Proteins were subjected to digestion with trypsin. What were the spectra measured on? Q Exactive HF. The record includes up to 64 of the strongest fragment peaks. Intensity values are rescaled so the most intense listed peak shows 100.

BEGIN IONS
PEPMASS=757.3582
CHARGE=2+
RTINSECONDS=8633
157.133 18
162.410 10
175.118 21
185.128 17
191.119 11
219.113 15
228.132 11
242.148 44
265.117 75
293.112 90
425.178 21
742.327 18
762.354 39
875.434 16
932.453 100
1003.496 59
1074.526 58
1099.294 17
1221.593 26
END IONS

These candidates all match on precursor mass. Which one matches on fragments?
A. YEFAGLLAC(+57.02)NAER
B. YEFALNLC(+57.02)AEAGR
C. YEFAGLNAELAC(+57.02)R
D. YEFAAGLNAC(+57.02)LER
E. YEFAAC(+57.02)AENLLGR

D, namely YEFAAGLNAC(+57.02)LER.

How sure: near certain, 99%
Fragment matches:
mz,ion
175.12,y1
191.12,internal FA-CO
219.11,internal FA
228.13,internal LN
242.15,internal AGL
265.12,a2
293.11,b2
762.35,y6
875.43,y7
932.45,y8
1003.50,y9
1074.53,y10
1221.59,y11